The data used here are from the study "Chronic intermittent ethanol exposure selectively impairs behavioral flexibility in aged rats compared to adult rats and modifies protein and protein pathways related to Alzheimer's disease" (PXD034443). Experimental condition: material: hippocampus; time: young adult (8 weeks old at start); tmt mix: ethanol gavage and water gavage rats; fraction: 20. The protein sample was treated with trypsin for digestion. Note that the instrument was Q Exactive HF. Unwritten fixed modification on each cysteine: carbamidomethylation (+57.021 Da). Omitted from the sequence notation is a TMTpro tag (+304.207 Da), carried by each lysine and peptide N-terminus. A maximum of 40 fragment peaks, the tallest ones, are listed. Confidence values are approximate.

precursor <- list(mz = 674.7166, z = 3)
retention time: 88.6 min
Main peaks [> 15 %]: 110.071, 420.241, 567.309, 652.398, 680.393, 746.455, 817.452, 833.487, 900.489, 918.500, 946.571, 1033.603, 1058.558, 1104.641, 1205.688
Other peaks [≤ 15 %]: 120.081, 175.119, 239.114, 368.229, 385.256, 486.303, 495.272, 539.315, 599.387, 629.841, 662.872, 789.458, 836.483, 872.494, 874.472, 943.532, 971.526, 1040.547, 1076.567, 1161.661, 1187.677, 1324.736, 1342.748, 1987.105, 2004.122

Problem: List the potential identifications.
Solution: {"DFIHTASLSFLTPLR": "99%"}

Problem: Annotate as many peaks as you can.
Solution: [(110.071, "imm H"), (120.081, "imm F"), (175.119, "y(1)"), (239.114, "internal HT"), (368.229, "y(3)-NH3"), (385.256, "y(3)"), (420.241, "b(1)"), (486.303, "y(4)"), (495.272, "b(6)(2+)"), (539.315, "a(2)"), (567.309, "b(2)"), (599.387, "y(5)"), (629.841, "b(9)-H2O(2+)"), (652.398, "a(3)"), (662.872, "y(12)-H2O(2+)"), (680.393, "b(3)"), (746.455, "y(6)"), (789.458, "a(4)"), (817.452, "b(4)"), (833.487, "y(7)"), (900.489, "b(5)-H2O"), (918.500, "b(5)"), (946.571, "y(8)"), (971.526, "b(6)-H2O"), (1033.603, "y(9)"), (1058.558, "b(7)-H2O"), (1076.567, "b(7)"), (1104.641, "y(10)"), (1187.677, "y(11)-H2O"), (1205.688, "y(11)"), (1324.736, "y(12)-H2O"), (1342.748, "y(12)")]

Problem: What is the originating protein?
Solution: Endophilin-B2 (Sh3glb2, Q5PPJ9), residues 131 to 145.

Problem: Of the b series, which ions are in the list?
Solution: b1, b2, b3, b4, b5, b6 and b7.